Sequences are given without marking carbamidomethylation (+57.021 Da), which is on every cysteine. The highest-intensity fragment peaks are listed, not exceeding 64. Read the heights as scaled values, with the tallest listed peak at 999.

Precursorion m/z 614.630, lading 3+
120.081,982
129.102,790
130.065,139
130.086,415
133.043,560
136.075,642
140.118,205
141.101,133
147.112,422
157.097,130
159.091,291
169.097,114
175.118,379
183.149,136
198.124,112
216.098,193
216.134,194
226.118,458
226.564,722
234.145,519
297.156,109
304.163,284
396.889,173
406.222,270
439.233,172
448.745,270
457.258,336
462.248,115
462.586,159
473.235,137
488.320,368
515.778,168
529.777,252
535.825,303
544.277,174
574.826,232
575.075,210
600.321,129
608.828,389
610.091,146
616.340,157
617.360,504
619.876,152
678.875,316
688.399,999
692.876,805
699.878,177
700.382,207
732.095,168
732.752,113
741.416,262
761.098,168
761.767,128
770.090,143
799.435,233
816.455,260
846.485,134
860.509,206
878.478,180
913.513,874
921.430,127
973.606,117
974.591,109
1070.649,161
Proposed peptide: VGFYSQSCPQAETIVR
Certainty: probable, 90%
Competing matches: none found
Elemental formula: C80H124N22O26S
Theoretical neutral mass: 1840.8778 Da
Explained intensity: 41%
Bond coverage: 8 of 15
Source protein: Peroxidase 57 (PER57, Q43729)
Location: 26-41
Taxon: Arabidopsis thaliana
Measured neutral mass: 1840.868 Da
Order not shown by the fragments: V1-G2, Y4-C8, T13-V15
Matched peaks: 175.118 = y1, 488.320 = y4, 617.360 = y5, 688.399 = y6, 816.455 = y7, 913.513 = y8, 457.258 = y8²⁺, 157.097 = b2, 304.163 = b3, 799.435 = y7-NH3, 448.745 = y8-NH3²⁺, 129.102 = a2, 297.156 = PQA internal, 120.081 = immonium F, 133.043 = immonium C(cam), 136.075 = immonium Y

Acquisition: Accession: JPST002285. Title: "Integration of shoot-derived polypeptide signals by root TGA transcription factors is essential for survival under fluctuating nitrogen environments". In terms of species, the sample is from Arabidopsis thaliana. Protease: trypsin. Acquisition: HCD on Orbitrap Exploris 480.